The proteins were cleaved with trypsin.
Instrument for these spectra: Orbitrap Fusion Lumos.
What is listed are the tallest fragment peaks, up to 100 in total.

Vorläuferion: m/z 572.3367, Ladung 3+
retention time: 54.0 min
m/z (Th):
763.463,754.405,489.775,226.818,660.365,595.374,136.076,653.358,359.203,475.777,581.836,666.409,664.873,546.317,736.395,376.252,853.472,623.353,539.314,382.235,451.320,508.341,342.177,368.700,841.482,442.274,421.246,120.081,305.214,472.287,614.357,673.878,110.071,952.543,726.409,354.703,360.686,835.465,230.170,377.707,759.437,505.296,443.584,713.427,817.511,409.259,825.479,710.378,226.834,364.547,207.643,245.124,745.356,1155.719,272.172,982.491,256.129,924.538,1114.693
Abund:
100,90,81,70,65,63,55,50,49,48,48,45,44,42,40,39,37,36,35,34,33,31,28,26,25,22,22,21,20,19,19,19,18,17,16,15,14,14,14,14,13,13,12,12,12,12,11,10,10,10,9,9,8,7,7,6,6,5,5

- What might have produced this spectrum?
  1) [TMTpro]-AYNTVVPASGK[TMTpro] [99%]

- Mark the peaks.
  y5+ = 763.463, b4+ = 754.405, y3+ = 595.374, immonium Y = 136.076, b3+ = 653.358, y4+ = 666.409, b4-H2O+ = 736.395, b1+ = 376.252, b5+ = 853.472, b2+ = 539.314, y5++ = 382.235, y1+ = 451.320, y2+ = 508.341, intact tag = 305.214, b6+ = 952.543, a4+ = 726.409, b5-H2O+ = 835.465, a5+ = 825.479, PAS internal = 256.129

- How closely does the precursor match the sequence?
  The m/z calculates to 572.3376, so the error is -1.6 ppm.